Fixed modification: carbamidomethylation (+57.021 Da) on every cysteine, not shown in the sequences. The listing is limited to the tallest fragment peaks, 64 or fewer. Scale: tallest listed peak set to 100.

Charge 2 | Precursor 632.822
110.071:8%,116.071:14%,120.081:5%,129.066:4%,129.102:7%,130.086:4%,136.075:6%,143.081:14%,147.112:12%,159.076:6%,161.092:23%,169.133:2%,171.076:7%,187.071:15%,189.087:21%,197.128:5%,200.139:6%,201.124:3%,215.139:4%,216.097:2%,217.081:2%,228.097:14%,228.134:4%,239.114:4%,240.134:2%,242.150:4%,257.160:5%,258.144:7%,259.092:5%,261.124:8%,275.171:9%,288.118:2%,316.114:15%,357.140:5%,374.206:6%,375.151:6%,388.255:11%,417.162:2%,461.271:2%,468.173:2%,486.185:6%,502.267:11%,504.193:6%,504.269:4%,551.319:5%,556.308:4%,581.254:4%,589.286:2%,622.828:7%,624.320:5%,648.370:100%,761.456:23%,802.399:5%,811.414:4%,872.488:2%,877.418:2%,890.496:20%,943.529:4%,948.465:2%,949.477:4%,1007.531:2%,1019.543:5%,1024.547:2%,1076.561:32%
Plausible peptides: {"STGEEIPYLQK": "99%"}
Modifications: none; Calculated monoisotopic mass: 1263.6347 Da; Intensity explained: 75%; Protein: Odontogenic ameloblast-associated protein (ODAM, A1E959); Taxon: Homo sapiens; Measured neutral mass: 1263.629 Da
Marked peaks: 147.112 y1+; 275.171 y2+; 388.255 y3+; 551.319 y4+; 648.370 y5+; 761.456 y6+; 890.496 y7+; 1019.543 y8+; 1076.561 y9+; 189.087 b2+; 375.151 b4+; 504.193 b5+; 129.102 y1-H2O+; 130.086 y1-NH3+; 257.160 y2-H2O+; 258.144 y2-NH3+; 872.488 y7-H2O+; 171.076 b2-H2O+; 228.097 b3-H2O+; 357.140 b4-H2O+; 486.185 b5-H2O+; 161.092 a2+; 159.076 internal-TG; 187.071 internal-GE; 242.150 internal-LQ; 259.092 internal-EE; 261.124 internal-PY; 288.118 internal-TGE; 316.114 internal-GEE; 374.206 internal-IPY; 417.162 internal-TGEE; 502.267 internal-PYLQ; 136.075 imm Y

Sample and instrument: Species: Homo sapiens. Fragmentation used: HCD.